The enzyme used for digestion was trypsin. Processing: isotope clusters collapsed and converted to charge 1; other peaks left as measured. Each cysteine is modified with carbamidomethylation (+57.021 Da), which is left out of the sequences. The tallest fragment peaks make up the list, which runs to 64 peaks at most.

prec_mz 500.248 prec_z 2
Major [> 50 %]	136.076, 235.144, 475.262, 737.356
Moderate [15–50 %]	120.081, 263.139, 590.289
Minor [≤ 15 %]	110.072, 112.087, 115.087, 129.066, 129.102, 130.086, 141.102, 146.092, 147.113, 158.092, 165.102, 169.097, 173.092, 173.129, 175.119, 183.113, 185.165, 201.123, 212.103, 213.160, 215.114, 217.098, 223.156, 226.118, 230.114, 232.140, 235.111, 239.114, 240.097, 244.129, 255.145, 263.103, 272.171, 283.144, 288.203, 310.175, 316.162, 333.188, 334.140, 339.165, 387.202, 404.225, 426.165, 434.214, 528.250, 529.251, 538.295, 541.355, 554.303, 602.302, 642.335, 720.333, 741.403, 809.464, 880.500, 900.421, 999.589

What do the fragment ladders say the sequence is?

With a charge of 2+, the precursor at m/z 500.248 amounts to 998.481 Da as a neutral molecule.

y series read C-terminus first; origin at water plus a proton (19.018):
y1 175.119: +156.101 = R
y2 232.140: +57.021 = G
y3 333.188: +101.048 = T
y4 404.225: +71.037 = A
y5 475.262: +71.037 = A
y6 590.289: +115.027 = D
y7 737.356: +147.067 = F
y8 900.421: +163.065 = Y
MH+ - last y ion: 99.07 = V

The peptide in the match is VYFDAATGR, at 998.482 Da by calculation.

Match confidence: firm, 99%
Annotated peaks: 175.119 [y1]; 232.140 [y2]; 333.188 [y3]; 404.225 [y4]; 475.262 [y5]; 590.289 [y6]; 737.356 [y7]; 900.421 [y8]; 263.139 [b2]; 158.092 [y1-NH3]; 215.114 [y2-NH3]; 316.162 [y3-NH3]; 387.202 [y4-NH3]; 720.333 [y7-NH3]; 235.144 [a2]; 173.092 [internal AT]; 212.103 [internal ATG-H2O]; 226.118 [internal AAT-H2O]; 230.114 [internal ATG]; 244.129 [internal AAT]; 263.103 [internal FD]; 334.140 [internal FDA]; 426.165 [internal YFD]; 112.087 [immonium R-NH3]; 120.081 [immonium F]; 136.076 [immonium Y]